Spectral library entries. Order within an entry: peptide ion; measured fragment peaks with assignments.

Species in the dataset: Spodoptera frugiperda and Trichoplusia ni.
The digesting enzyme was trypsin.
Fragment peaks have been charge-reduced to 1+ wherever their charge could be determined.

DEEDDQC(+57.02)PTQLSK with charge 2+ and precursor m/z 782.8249
1320.5686 / 8 "y11"; 1191.5316 / 19 "y10"; 1076.5067 / 14 "y9"; 961.4745 / 9 "y8";
949.4508 / 7; 944.4516 / 19 "y8-17"; 833.4188 / 42 "y7"; 816.3968 / 11 "y7-17";
813.4095 / 38; 718.4270 / 16; 716.3563 / 6; 673.3881 / 100 "y6";
669.3209 / 7; 656.3707 / 6; 655.3786 / 6 "y6-18"; 630.1797 / 6;
604.1763 / 6 "b5"; 600.2809 / 7; 586.1639 / 6 "b5-18"; 576.3358 / 10 "y5";
489.1466 / 6 "b4"; 487.1971 / 9 "int QC(+57.02)PT"; 483.2289 / 11; 482.2249 / 8;
475.2881 / 13 "y4"; 471.1360 / 7 "b4-18"; 470.1519 / 8; 458.2609 / 13 "y4-17";
440.2510 / 14 "int PTQL"; 416.2204 / 9; 415.2190 / 6; 393.2512 / 6;
374.1192 / 13 "b3"; 367.1980 / 40; 360.1035 / 8 "int EDD"; 359.1176 / 10 "int DDQ";
356.1090 / 10 "b3-18"; 347.2287 / 31 "y3"; 342.0923 / 16 "int EDD-18"; 327.1670 / 29 "int PTQ";
325.1875 / 6; 309.1558 / 15 "int PTQ-18"; 302.1350 / 7; 276.1011 / 8;
245.0770 / 92 "b2"; 244.0934 / 10 "int DQ"; 243.1337 / 8; 241.0821 / 7;
234.1451 / 53 "y2"; 231.0609 / 6 "int DD"; 227.0663 / 12 "b2-18"; 217.0822 / 89 "a2";
216.1344 / 11 "y2-18"; 215.1393 / 11; 204.1346 / 15; 201.1233 / 8 "int LS";
199.0715 / 16; 185.0563 / 7; 181.0609 / 21; 175.1194 / 9;
147.1130 / 32 "y1"; 136.0758 / 11; 130.0864 / 16 "y1-17"; 129.1025 / 27 "y1-18"
Reliability: 99%